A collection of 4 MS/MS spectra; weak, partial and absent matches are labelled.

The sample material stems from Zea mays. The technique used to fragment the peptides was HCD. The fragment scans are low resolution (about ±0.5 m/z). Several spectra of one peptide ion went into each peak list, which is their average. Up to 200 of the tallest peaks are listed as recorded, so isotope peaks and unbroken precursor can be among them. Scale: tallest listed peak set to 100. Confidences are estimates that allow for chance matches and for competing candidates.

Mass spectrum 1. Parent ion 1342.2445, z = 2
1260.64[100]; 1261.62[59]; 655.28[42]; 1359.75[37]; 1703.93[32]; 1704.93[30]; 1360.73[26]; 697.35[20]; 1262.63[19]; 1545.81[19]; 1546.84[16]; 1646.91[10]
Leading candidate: ALAAAGAEILVGTWVPALNIFETSLR
Confidence: very likely, 90%
Formula: C124H199N31O35 | Order taken from the database: A1-E8, I9-V11, P16-R26
Fragment annotation: 1260.64 [y11], 1359.75 [y12], 1545.81 [y13], 1646.91 [y14], 1703.93 [y15], 655.28 [b8], 1261.62 [y11 isotope], 1360.73 [y12 isotope], 1546.84 [y13 isotope]

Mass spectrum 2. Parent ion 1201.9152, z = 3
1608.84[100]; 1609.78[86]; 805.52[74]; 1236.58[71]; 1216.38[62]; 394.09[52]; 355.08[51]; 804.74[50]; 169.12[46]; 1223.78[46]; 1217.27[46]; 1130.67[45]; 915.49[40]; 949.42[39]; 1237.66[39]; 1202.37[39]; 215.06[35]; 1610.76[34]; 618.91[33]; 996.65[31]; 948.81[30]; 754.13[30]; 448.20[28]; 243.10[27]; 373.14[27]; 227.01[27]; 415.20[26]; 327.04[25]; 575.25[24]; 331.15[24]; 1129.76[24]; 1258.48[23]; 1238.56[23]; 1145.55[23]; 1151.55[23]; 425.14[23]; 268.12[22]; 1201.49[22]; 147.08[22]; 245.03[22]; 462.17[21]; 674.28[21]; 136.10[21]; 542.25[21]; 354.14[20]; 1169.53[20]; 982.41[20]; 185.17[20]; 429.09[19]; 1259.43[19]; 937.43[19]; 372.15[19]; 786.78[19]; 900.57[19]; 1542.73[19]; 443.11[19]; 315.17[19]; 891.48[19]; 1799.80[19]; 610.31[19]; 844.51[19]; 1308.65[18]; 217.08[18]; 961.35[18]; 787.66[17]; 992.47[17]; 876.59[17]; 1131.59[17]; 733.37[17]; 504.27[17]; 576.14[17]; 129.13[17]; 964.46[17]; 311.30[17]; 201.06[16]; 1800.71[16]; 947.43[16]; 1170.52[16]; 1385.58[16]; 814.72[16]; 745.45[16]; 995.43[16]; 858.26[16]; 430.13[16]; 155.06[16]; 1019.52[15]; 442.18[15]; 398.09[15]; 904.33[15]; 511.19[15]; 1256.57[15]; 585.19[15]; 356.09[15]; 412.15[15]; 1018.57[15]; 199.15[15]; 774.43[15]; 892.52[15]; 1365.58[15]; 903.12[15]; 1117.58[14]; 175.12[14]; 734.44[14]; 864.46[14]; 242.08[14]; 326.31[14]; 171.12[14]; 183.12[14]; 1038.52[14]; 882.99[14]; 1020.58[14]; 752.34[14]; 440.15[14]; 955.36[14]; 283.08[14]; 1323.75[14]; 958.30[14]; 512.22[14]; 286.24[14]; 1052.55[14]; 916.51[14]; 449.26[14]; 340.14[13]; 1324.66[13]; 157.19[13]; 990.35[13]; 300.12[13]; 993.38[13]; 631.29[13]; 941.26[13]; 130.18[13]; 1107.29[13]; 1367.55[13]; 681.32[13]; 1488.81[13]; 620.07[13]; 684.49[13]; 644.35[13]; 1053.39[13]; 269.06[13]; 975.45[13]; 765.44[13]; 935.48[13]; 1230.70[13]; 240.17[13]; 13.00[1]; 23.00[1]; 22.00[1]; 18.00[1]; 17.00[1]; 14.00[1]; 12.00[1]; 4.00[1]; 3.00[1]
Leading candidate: EIEAVFEHTLSENEGNPVPSTSPFGAMASLFAPK
Confidence: near certain, 99%
Formula: C161H243N39O53S | Order taken from the database: E1-I2, F6-H8, T9-L10, N13-N16, P19-T21, P23-F24, A28-S29, A32-P33
Fragment annotation: 147.08 [y1], 315.17 [y3], 462.17 [y4], 575.25 [y5], 733.37 [y7], 864.46 [y8], 935.48 [y9], 992.47 [y10], 1236.58 [y12], 618.91 [y12^2], 1323.75 [y13], 1608.84 [y16], 804.74 [y16^2], 903.12 [y18^2], 243.10 [b2], 372.15 [b3], 443.11 [b4], 542.25 [b5], 955.36 [b8], 1169.53 [b10], 1256.57 [b11], 1385.58 [b12], 1799.80 [b16], 900.57 [b16^2], 949.42 [b17^2], 644.35 [y6-18], 975.45 [y10-17], 354.14 [b3-18], 425.14 [b4-18], 937.43 [b8-18], 1151.55 [b10-18], 1367.55 [b12-18], 215.06 [a2], 993.38 [y10 isotope], 1170.52 [b10 isotope], 1237.66 [y12 isotope], 1324.66 [y13 isotope], 1609.78 [y16 isotope], 1800.71 [b16 isotope]

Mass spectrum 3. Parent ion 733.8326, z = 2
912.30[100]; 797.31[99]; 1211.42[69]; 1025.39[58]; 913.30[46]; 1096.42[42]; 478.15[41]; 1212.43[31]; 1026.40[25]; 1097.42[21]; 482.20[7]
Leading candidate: AAIDALDGFDMDGR
Confidence: very likely, 90%
Formula: C61H95N17O23S | Order taken from the database: A1-I3, G8-D10, M11-R14
Fragment annotation: 478.15 [y4], 797.31 [y7], 912.30 [y8], 1025.39 [y9], 1096.42 [y10], 1211.42 [y11], 913.30 [y8 isotope], 1026.40 [y9 isotope], 1097.42 [y10 isotope], 1212.43 [y11 isotope]

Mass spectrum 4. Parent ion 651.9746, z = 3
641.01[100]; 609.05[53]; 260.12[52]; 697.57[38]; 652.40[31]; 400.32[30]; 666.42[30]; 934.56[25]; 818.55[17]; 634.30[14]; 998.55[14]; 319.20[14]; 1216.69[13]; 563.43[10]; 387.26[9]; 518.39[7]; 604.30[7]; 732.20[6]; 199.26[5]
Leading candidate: AVMQMLGPQM[Oxidation]GQHEGAPR
Confidence: likely, 80%
Other contenders: AVM[Oxidation]QMLGPQMGQHEGAPR (long shot, 10%); anything else (long shot, 10%)
Localization is not certain.
Fragment annotation under the best match: 400.32 [y4], 666.42 [y6], 998.55 [y9], 641.01 [y12^2], 697.57 [y13^2]